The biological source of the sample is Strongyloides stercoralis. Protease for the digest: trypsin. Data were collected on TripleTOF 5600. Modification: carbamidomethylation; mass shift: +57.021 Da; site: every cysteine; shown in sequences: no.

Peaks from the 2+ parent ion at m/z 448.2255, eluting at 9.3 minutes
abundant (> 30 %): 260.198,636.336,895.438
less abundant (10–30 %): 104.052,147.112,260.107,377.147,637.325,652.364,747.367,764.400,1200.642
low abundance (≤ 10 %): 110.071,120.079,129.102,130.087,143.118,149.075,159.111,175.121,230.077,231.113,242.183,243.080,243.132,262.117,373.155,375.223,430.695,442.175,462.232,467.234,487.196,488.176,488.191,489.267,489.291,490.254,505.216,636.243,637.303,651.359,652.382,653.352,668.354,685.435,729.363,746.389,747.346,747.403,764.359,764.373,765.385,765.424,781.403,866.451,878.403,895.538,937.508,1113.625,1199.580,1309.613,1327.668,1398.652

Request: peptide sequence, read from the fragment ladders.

Precursor m/z = 448.2255, charge = 2+, neutral mass = 894.436 Da.

Reading from the C-terminal end, the y series starts at water plus a proton (19.018):
y1 147.112: +128.094 = K
y2 260.198: +113.086 = L/I
y3 375.223: +115.025 = D
y4 489.267: +114.044 = N
y5 636.336: +147.069 = F
y6 764.400: +128.064 = Q
Last y -> MH+ (whole peptide): 131.04 = M

b series, reading in from the N-terminus, initial value a proton (1.007):
b2 260.107: +259.100 = a gap that could be C(+57.02) + V, or M + Q
b 636.243: +376.136 = a gap of unknown composition
From: last b ion; to: whole peptide (MH+ - H2O); difference: 241.19 = a gap that could be K + L/I

With a calculated mass of 894.427 Da, MQFNDIK is the matched peptide. These steps cannot tell L from I.

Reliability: 0.99
Annotated peaks: 636.336 = y5, 895.438 = precursor, 260.198 = y2, 747.367 = y6-NH3, 764.400 = y6, 260.107 = b2, 104.052 = immonium M, 377.147 = FND internal, 147.112 = y1, 636.243 = b5, 489.267 = y4, 243.080 = b2-NH3, 129.102 = y1-H2O, 120.079 = immonium F, 130.087 = y1-NH3, 262.117 = FN internal, 230.077 = ND internal, 746.389 = y6-H2O, 375.223 = y3